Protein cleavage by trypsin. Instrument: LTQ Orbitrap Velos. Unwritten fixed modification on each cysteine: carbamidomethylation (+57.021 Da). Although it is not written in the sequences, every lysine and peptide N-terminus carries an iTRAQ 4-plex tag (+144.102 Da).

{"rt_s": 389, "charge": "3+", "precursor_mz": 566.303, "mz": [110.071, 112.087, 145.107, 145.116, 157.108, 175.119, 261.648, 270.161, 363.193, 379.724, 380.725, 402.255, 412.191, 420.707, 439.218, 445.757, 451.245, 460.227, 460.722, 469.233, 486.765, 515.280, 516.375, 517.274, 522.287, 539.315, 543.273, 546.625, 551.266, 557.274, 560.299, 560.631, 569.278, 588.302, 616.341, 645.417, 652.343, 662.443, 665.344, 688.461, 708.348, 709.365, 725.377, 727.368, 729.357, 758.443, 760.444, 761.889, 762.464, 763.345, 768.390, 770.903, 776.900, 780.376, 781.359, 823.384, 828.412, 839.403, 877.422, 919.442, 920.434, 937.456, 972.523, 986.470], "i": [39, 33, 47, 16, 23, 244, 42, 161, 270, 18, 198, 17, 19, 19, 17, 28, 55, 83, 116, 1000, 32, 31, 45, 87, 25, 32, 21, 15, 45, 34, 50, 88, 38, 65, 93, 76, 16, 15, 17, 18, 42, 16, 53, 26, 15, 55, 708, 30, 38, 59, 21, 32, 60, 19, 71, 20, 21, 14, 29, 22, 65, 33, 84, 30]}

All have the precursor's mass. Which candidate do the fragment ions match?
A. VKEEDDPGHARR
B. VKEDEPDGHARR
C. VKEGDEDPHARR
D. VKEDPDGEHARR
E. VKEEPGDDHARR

Best fit: D

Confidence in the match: 99%
Explained peaks: 110.071 [imm. H]; 112.087 [imm. R-NH3]; 157.108 [y1-H2O]; 175.119 [y1]; 261.648 [y4-NH3^2+]; 270.161 [y4^2+]; 363.193 [y6^2+]; 380.725 [b4^2+]; 402.255 [y3]; 412.191 [y7-NH3^2+]; 420.707 [y7^2+]; 460.227 [y8-H2O^2+]; 460.722 [y8-NH3^2+]; 469.233 [y8^2+]; 486.765 [b6^2+]; 515.280 [b7^2+]; 516.375 [b2]; 517.274 [int(KED)]; 522.287 [y4-NH3]; 539.315 [y4]; 560.299 [parent-H2O^3+]; 560.631 [parent-NH3^3+]; 645.417 [b3]; 708.348 [y6-NH3]; 725.377 [y6]; 727.368 [y11^2+]; 760.444 [b4]; 761.889 [b11^2+]; 823.384 [y7-NH3]; 919.442 [y8-H2O]; 920.434 [y8-NH3]; 937.456 [y8]; 972.523 [b6]